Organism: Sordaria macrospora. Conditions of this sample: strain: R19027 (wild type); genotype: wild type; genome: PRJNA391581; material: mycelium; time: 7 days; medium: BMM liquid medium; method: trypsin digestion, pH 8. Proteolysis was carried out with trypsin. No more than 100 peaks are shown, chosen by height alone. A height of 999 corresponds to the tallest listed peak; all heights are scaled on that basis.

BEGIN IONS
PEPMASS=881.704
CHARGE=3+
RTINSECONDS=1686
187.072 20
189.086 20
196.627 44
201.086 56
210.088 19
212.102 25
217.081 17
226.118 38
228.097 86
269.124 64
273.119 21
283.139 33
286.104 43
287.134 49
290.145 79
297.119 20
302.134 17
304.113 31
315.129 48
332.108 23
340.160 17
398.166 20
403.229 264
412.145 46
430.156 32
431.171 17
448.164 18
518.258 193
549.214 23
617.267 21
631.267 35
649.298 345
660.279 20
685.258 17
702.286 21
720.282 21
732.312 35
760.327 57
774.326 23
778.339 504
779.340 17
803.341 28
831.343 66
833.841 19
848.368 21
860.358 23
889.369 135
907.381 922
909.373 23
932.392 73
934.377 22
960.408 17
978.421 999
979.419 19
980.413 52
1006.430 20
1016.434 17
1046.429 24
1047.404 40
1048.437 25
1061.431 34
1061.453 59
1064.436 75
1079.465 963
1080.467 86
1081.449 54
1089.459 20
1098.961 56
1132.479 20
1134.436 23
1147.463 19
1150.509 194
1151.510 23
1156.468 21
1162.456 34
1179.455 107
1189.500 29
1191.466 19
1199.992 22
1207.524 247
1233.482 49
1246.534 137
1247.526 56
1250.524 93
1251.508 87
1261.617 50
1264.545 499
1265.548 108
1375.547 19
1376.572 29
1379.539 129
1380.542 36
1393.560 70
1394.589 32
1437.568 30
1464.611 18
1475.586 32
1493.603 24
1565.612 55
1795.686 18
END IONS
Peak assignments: 290.145 -> y2 +DR, 403.229 -> y3 +L, 518.258 -> y4 +D, 649.298 -> y5 +M, 778.339 -> y6 +E, 907.381 -> y7 +E, 978.421 -> y8 +A, 1079.465 -> y9 +T, 1150.509 -> y10 +A, 1207.524 -> y11 +G, 1264.545 -> y12 +G, 1393.560 -> y13 +E, 1464.611 -> y14 +A, 448.164 -> b5, 549.214 -> b6 +T, 720.282 -> b8 +GN, 848.368 -> b9 +K, 1064.436 -> b11 +TD, 1179.455 -> b12 +D, 1250.524 -> b13 +A, 1379.539 -> b14 +E, 1493.603 -> b16 +GG, 273.119 -> y2-NH3, 760.327 -> y6-H2O, 889.369 -> y7-H2O, 960.408 -> y8-H2O, 1061.453 -> y9-H2O, 1132.479 -> y10-H2O, 1189.500 -> y11-H2O, 1246.534 -> y12-H2O, 1376.572 -> y13-NH3, 1089.459 -> y21-H2O²⁺, 1147.463 -> y22-NH3²⁺, 228.097 -> b3-H2O, 315.129 -> b4-H2O, 430.156 -> b5-H2O, 831.343 -> b9-NH3, 932.392 -> b10-NH3, 1046.429 -> b11-H2O, 1047.404 -> b11-NH3, 1162.456 -> b12-NH3, 1233.482 -> b13-NH3, 1475.586 -> b16-H2O, 860.358 -> b19-NH3²⁺, 187.072 -> int DA, 189.086 -> int ST, 201.086 -> int AE, 217.081 -> int DT, 286.104 -> int TSD-H2O, 287.134 -> int GGAT, 302.134 -> int TAE, 304.113 -> int TSD, 332.108 -> int TDD, 779.340 -> y6 isotope, 979.419 -> y8 isotope, 1080.467 -> y9 isotope, 1151.510 -> y10 isotope, 1247.526 -> y12-H2O isotope, 1265.548 -> y12 isotope, 1380.542 -> b14 isotope
Peptide matches:
#1 GSTSDTGNKTDDAEGGATAEEMDLDR [almost certain, 99%]
Elemental formula: C101H163N31O50S
Calculated monoisotopic mass: 2642.0886 Da
Bonds covered: 18 of 25
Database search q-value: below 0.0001
Protein match: HMG box domain-containing protein (SMACR_01987, A0A8S8ZPS3)
Residues: 283-308